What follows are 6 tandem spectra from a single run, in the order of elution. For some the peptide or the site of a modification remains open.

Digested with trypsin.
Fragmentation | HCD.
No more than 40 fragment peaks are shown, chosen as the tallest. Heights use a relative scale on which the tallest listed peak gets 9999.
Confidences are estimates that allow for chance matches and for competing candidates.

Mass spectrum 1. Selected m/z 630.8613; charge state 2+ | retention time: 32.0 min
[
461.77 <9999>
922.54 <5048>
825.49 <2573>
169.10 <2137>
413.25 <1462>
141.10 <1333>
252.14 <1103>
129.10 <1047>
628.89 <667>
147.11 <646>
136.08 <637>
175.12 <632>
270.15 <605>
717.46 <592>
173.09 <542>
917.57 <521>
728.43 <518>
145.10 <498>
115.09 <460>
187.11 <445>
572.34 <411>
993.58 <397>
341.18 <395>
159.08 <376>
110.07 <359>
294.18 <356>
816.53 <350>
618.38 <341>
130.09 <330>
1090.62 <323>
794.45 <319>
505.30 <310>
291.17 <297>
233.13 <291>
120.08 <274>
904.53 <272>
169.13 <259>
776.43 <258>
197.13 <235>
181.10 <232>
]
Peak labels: 147.11 y1 | 505.30 y5 | 618.38 y6 | 717.46 y7 | 816.53 y8 | 917.57 y9 | 159.08 b2 | 129.10 y1-18 | 130.09 y1-17
Likeliest peptide: TGGQTVVLSTGLK (confidence 90%)

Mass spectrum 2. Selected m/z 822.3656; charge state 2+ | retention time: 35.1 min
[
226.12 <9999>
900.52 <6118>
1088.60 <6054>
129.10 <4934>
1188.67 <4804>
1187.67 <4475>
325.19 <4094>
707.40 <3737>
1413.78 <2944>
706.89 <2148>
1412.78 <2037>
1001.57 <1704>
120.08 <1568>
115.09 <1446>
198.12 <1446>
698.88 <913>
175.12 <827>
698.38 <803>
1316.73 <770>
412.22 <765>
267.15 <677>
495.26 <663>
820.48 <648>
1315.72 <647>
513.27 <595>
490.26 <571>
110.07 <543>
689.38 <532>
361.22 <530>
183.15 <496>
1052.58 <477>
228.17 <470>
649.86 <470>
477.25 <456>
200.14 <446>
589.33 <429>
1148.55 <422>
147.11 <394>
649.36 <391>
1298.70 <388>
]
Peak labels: 147.11 y1 | 129.10 y1-18 | 267.15 a2 | 120.08 imm(F)
Likeliest peptide: FFTSNYNEETYTK (confidence 60%)

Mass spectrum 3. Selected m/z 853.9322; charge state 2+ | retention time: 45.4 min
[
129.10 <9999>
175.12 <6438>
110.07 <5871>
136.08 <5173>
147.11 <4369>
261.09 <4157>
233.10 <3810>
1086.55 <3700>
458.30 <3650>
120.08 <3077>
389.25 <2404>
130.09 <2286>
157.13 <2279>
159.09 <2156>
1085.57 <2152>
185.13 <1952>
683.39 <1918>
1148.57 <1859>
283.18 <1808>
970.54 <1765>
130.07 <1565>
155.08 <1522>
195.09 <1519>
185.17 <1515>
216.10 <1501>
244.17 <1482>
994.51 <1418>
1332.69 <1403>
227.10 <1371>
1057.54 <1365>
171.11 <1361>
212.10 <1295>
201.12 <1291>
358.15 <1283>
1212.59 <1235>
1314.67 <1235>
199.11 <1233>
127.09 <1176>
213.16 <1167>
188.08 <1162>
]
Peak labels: 175.12 y1 | 994.51 y8 | 1212.59 y10 | 155.08 b2 | 212.10 b3 | 1148.57 y10-64 | 127.09 a2 | 136.08 imm(Y)
Likeliest peptide: GPGVALAM[Oxidation]YNVDQSIR (confidence 90%)

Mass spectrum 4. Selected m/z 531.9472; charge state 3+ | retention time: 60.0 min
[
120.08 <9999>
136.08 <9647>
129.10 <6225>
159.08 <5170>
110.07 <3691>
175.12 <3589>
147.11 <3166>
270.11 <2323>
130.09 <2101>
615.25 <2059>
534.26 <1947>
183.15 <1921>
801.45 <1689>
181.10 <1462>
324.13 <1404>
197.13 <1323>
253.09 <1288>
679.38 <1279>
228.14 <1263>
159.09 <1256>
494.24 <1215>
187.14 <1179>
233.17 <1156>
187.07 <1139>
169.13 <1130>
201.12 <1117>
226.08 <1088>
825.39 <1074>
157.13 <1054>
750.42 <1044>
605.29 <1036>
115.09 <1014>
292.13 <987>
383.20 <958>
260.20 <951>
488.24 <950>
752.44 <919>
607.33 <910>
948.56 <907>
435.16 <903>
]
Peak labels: 147.11 y1 | 260.20 y2 | 801.45 y7 | 187.07 b2 | 129.10 y1-18 | 130.09 y1-17 | 226.08 b3-18 | 159.08 a2 | 324.13 internal ADH | 110.07 imm(H)
Likeliest peptide: DAGADHLIPMELALK (confidence 90%)

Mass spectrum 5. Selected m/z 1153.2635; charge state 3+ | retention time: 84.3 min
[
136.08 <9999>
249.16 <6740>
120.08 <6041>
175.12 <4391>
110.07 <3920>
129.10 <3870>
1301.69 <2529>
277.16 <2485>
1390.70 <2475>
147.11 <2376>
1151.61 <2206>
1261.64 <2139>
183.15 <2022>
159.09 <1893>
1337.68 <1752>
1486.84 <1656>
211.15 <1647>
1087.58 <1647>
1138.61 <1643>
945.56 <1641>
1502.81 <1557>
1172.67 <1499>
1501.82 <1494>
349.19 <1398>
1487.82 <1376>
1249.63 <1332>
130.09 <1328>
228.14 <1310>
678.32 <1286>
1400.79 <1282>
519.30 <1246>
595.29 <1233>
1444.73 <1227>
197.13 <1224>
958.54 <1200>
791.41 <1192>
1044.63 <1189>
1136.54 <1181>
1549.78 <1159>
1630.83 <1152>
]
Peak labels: 147.11 y1 | 349.19 y3 | 519.30 y5 | 945.56 y9 | 1044.63 y10 | 1172.67 y11 | 1486.84 y14 | 595.29 b5 | 129.10 y1-18 | 130.09 y1-17 | 678.32 b6-18 | 791.41 b7-18 | 1136.54 b10-18 | 110.07 imm(H) | 120.08 imm(F)
Likeliest peptide: ETHNITLSEEDTLFGGQVSNLQVAELLAVMAK (confidence 90%)

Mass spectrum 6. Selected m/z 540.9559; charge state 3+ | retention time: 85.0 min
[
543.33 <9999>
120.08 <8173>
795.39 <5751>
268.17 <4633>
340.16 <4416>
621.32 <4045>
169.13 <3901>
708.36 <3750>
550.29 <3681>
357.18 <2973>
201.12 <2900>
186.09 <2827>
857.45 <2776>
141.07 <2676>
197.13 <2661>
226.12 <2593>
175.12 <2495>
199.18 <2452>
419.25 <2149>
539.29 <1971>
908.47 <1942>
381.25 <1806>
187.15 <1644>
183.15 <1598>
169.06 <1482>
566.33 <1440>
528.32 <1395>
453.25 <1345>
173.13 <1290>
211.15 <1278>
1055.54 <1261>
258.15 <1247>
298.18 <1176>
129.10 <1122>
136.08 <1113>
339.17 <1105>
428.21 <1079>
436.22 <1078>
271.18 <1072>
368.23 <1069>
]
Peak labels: 175.12 y1 | 419.25 y3 | 550.29 y4 | 621.32 y5 | 708.36 y6 | 795.39 y7 | 908.47 y8 | 1055.54 y9 | 186.09 b2 | 453.25 b5 | 566.33 b6 | 271.18 y2-17 | 169.06 b2-17 | 436.22 b5-17 | 169.13 internal PV-28 | 173.13 internal LS-28 | 197.13 internal PV | 201.12 internal LS | 268.17 internal PVA | 381.25 internal PVAL | 528.32 internal PVALF | 120.08 imm(F)
Likeliest peptide: ANPVALFLSSAMMLR (confidence 99%)